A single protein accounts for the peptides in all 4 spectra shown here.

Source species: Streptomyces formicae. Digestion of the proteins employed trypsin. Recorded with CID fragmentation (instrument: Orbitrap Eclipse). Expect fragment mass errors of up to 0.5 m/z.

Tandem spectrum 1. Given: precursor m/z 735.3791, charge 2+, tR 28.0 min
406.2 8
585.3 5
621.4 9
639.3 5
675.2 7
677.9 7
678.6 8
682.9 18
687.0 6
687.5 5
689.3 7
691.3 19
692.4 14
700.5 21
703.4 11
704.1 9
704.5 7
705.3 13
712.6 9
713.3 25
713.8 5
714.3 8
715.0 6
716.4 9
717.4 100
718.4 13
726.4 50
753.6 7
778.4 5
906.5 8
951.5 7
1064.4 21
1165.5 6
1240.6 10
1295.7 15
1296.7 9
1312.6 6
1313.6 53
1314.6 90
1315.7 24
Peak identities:
- y7, 691.3
- y8 +S, 778.4
- y10 +GA, 906.5
- y12 +GT, 1064.4
- b1 +[+304.2071]-T, 406.2
- b4 +GTG, 621.4
- b8, 951.5
- b12, 1295.7
- precursor-H2O++, 726.4
- b12 13C, 1296.7
Top candidate: [+304.2071]-TGTGASTASGAER
Est. probability: 0.99

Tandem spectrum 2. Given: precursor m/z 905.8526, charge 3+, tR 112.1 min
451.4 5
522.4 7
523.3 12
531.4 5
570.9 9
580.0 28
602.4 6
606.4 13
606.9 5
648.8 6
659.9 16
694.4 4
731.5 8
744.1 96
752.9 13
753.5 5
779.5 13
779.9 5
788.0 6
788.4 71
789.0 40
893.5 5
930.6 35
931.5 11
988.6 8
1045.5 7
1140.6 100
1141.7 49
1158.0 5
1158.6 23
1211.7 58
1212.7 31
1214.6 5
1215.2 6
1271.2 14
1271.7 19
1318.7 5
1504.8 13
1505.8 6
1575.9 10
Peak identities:
- y8, 930.6
- y9++ +L, 522.4
- y10 +P, 1140.6
- y10++, 570.9
- y11 +A, 1211.7
- y11++, 606.4
- b2 +[+304.2071]-LL, 531.4
- b3 +A, 602.4
- b4 +E, 731.5
- b7 +SGL, 988.6
- b8 +G, 1045.5
- b8++, 523.3
- b9++ +L, 580.0
- b10 +C[+57.0215], 1318.7
- b10++, 659.9
- b12 +SV, 1504.8
- b12++, 752.9
- b13 +A, 1575.9
- b13++, 788.4
- b15++ +PL, 893.5
- b20++, 1158.0
- b21++ +L, 1214.6
- b22++ +L, 1271.2
- b11-H2O++, 694.4
- b12-H2O++, 744.1
- y14++ or b13-H2O++, 779.5
- y8 13C, 931.5
- y10 13C, 1141.7
- y11 13C, 1212.7
- b12 13C, 1505.8
Top candidate: [+304.2071]-LLAESGLGLC[+57.0215]SVAPLPLDGFLLR
Est. probability: 0.99

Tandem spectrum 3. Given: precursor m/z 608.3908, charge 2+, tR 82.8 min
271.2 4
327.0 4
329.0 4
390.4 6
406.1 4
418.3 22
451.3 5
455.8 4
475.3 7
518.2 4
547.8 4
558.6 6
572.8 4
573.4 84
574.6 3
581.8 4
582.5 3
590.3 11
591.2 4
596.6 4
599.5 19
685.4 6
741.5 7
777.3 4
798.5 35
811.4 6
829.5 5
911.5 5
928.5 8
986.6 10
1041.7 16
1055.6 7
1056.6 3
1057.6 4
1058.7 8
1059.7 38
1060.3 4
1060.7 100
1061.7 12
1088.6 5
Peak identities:
- y7, 741.5
- y8 +G, 798.5
- b1 +[+304.2071]-L, 418.3
- b2 +G, 475.3
- b4 +PL, 685.4
- b6 +GS, 829.5
- b7 +V, 928.5
- b8 +L, 1041.7
- y2-NH3, 271.2
- b6-H2O, 811.4
- a1, 390.4
- precursor-H2O++, 599.5
Top candidate: [+304.2071]-LGPLGSVLR
Est. probability: 0.99

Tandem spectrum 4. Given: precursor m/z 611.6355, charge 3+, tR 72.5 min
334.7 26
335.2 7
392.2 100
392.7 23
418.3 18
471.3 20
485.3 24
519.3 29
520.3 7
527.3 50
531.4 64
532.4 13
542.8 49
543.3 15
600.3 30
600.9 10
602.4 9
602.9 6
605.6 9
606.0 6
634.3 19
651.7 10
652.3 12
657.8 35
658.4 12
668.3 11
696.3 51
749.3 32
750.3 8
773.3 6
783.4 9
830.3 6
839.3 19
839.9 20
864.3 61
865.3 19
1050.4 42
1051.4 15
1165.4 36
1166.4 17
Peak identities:
- y4, 519.3
- y5 +D, 634.3
- y6 +D, 749.3
- y7 +D, 864.3
- y8 +W, 1050.4
- y9 +D, 1165.4
- y10++ +H, 652.3
- b1 +[+304.2071]-I, 418.3
- b2 +L, 531.4
- b3 +H, 668.3
- b3++, 334.7
- b4 +D, 783.4
- b4++, 392.2
- b5++ +W, 485.3
- b6++ +D, 542.8
- b7++ +D, 600.3
- b8++ +D, 657.8
- b10++ +AC[+57.0215], 773.3
- b11++ +L, 830.3
- precursor-H2O+++, 605.6
- y4 13C, 520.3
- b2 13C, 532.4
- y6 13C, 750.3
- y7 13C, 865.3
- y8 13C, 1051.4
- y9 13C, 1166.4
Top candidate: [+304.2071]-ILHDWDDDAC[+57.0215]LR
Est. probability: 0.99

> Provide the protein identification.
O-methyltransferase (KY5_8024, A0A291QN97).

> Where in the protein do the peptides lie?
TGTGASTASGAER (205-217), LGPLGSVLR (317-325), ILHDWDDDACLR (480-491), LLAESGLGLCSVAPLPLDGFLLR (546-568).

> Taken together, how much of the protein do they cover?
The coverage comes to 57 of 579 residues, or 10%.